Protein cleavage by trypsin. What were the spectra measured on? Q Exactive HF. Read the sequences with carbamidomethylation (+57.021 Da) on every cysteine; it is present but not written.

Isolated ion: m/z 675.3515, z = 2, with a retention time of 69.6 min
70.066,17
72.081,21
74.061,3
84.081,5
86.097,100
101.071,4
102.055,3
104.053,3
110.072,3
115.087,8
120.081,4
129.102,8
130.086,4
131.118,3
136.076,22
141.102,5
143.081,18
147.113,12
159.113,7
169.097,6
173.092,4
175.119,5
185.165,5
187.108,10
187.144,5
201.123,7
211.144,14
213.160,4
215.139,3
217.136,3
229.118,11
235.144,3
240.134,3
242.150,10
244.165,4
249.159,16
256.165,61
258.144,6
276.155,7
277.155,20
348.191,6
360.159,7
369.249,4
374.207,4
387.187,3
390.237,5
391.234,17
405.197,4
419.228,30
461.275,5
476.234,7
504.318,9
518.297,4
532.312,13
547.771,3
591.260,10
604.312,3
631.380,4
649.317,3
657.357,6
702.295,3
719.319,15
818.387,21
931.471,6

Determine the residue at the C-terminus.
Lysine, i.e. K.

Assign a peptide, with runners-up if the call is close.
AALYLVQDAEEK (high)

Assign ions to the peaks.
immonium V 72.081
immonium K-17 84.081
immonium L/I 86.097
immonium Q 101.071
immonium E 102.055
a2 115.087
y1-18 129.102
y1-17 130.086
immonium Y 136.076
b2 143.081
y1 147.113
internal LV-28 185.165
internal LV 213.160
internal LY-28 249.159
b3 256.165
y2-18 258.144
y2 276.155
internal LY 277.155
internal ALY 348.191
y3-18 387.187
internal LYL 390.237
a4 391.234
y3 405.197
b4 419.228
internal ALYL 461.275
y4 476.234
a5 504.318
b5 532.312
y9^2+ 547.771
y5 591.260
y10^2+ 604.312
b6 631.380
y6-17 702.295
y6 719.319
y7 818.387
y8 931.471